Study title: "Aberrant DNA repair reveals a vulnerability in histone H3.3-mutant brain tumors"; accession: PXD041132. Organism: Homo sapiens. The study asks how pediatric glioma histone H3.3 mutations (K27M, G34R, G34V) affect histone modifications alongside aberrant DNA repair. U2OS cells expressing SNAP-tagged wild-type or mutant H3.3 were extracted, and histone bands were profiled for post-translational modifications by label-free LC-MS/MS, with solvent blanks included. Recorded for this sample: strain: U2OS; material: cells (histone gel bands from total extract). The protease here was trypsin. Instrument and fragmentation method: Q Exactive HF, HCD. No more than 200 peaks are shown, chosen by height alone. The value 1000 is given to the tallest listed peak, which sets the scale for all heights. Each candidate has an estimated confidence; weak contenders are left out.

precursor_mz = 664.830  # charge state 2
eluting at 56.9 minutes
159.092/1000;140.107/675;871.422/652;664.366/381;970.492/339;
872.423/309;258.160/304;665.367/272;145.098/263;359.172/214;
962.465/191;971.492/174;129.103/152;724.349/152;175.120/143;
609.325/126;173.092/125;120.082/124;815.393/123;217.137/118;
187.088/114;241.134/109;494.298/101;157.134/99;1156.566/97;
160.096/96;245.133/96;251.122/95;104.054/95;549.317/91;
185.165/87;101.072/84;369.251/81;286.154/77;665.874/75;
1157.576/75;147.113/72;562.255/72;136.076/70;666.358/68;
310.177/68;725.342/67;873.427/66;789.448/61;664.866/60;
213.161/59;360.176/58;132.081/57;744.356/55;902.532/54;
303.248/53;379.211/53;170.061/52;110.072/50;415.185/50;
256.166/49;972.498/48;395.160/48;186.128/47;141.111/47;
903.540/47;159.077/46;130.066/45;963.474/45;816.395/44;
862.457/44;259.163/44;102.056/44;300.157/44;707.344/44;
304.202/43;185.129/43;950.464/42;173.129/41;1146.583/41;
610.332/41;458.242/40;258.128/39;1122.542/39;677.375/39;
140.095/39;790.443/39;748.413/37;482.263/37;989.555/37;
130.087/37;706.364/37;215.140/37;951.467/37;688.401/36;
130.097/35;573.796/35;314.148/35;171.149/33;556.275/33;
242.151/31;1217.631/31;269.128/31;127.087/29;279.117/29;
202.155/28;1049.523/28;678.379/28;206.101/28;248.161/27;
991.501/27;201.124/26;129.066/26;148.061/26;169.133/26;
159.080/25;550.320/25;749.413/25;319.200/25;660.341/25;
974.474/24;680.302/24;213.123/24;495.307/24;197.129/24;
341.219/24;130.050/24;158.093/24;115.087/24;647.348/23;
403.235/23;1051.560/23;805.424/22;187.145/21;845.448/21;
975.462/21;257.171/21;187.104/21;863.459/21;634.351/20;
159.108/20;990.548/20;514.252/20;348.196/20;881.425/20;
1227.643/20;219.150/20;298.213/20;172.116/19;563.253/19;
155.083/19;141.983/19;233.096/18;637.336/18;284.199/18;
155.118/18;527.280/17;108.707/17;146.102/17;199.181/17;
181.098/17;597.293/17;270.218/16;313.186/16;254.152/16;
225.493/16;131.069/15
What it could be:
1. TAWVFDDK(prop)YK 0.90
Modifications: propionylation on K8; Explained intensity: 40%; Source protein: Eukaryotic translation initiation factor 2 subunit 1 (EIF2S1, P05198); Position in protein: 134-143; Organism: Homo sapiens; Residues the ladder does not order: T1-A2
Annotation:
y1: 147.11
y2: 310.18
y3: 494.30
y4: 609.33
y5: 724.35
y6: 871.42
y7: 970.49
y8: 1156.57
b2: 173.09
b3: 359.17
b4: 458.24
y1-H2O: 129.10
y1-NH3: 130.09
b2-H2O: 155.08
a2: 145.10
int(DDK(prop)): 415.19
int(FDDK(prop)): 562.26
imm. F: 120.08
imm. Y: 136.08
imm. W: 159.09
a2 M+1: 146.10
imm. W M+1: 160.10
b3 M+1: 360.18
int(FDDK(prop)) M+1: 563.25
y4 M+1: 610.33
y6 M+1: 872.42
y6 M+2: 873.43
y7 M+1: 971.49
y7 M+2: 972.50
y8 M+1: 1157.58